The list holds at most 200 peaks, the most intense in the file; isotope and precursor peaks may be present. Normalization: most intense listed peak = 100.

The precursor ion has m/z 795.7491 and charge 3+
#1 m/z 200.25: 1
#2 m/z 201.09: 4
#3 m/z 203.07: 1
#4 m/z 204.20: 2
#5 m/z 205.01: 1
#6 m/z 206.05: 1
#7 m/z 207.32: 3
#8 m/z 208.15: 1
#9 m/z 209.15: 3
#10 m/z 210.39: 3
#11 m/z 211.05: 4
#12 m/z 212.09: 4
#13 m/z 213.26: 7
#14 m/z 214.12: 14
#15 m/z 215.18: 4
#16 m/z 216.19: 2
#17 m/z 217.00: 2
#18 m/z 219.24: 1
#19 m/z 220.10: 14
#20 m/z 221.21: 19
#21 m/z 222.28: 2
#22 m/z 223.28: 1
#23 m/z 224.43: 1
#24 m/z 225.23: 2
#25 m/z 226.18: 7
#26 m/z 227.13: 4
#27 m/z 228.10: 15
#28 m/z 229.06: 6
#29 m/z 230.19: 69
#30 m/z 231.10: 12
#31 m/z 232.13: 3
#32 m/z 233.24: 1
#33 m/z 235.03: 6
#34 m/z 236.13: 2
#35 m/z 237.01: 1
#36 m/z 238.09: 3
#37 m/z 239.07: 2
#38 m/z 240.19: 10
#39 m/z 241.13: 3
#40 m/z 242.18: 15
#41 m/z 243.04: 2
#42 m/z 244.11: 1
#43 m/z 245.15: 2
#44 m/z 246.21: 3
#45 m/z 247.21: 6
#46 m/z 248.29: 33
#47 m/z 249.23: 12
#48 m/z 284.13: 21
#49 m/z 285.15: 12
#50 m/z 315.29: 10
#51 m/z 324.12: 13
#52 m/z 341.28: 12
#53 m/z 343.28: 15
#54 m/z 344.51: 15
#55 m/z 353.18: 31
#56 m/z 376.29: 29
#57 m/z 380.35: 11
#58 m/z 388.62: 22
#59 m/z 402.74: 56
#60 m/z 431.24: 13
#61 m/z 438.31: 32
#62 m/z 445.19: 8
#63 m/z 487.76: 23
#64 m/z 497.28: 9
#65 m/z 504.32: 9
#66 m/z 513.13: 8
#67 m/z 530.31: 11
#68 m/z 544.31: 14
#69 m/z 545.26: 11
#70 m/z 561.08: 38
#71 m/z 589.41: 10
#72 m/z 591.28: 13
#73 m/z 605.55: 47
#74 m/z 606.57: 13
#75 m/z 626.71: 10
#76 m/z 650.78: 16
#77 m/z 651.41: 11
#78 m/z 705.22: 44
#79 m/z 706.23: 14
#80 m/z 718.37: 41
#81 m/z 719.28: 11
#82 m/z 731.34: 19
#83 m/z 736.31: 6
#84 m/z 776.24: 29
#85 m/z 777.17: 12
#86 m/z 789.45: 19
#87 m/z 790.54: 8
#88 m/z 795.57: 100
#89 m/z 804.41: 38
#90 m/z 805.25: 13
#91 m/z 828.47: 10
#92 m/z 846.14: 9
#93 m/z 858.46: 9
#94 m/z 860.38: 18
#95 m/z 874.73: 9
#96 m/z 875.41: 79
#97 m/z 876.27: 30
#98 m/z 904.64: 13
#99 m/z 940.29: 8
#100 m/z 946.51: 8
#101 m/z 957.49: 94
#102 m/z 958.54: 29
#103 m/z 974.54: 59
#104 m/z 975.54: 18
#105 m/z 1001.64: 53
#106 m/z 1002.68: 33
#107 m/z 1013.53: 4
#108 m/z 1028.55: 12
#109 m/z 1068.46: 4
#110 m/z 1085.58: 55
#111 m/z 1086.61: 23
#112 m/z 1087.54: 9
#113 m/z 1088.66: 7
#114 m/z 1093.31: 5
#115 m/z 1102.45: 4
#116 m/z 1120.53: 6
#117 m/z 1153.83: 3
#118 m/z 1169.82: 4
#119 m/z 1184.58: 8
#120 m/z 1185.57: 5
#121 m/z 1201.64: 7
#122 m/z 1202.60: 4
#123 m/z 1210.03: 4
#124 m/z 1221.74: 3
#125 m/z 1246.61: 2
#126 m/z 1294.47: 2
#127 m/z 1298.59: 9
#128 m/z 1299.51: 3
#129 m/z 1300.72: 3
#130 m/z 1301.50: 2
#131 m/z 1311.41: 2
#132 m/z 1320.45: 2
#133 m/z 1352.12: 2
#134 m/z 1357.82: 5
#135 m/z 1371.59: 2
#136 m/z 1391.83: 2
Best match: (tmt)-SNC(cam)NVAVINVGAPAAGMNAAVR
Chance of being right: 98%
Close rivals: none
Mods: a TMT 6/10/11-plex tag on the N-terminus and carbamidomethylation on C3; Formula: C96[13C]4H170N31[15N]O31S2; Error: -0.0 ppm; Matched intensity: 42%; Bond coverage: 15 of 21; Protein: ATP-dependent 6-phosphofructokinase, platelet type (Pfkp, Q9WUA3); Residues: 408-429; Organism: Mus musculus; Stretches of unproven order: S1-N2, G16-M17, N18-R22
Interpreted peaks: 957.49 y10, 875.41 b6, 974.54 b7, 402.74 b5++, 1085.58 y12, 705.22 b4, 718.37 y7, 804.41 b5, 353.18 b4++, 876.27 b6 M+1, 958.54 y10 M+1, 1086.61 y12 M+1, 789.45 y8, 860.38 y9, 975.54 b7 M+1, 706.23 b4 M+1, 805.25 b5 M+1, 591.28 b3, 431.24 b2, 1028.55 y11, 719.28 y7 M+1, 530.31 y5, 1298.59 y14, 858.46 b6-NH3, 946.51 a7, 1184.58 y13, 790.54 y8 M+1, 1201.64 b9, 1357.82 b11, 1185.57 y13 M+1, 1202.60 b9 M+1, 1299.51 y14 M+1, 1300.72 b10

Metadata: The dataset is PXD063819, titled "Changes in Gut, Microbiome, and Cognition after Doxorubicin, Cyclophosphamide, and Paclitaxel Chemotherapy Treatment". The biological material was derived from Mus musculus. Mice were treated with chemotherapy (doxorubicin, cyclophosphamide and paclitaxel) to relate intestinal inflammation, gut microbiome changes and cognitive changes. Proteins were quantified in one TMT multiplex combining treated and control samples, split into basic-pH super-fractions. Digestion was done with trypsin. MS/MS acquired on Orbitrap Eclipse. Expect fragment mass errors of up to 0.5 m/z.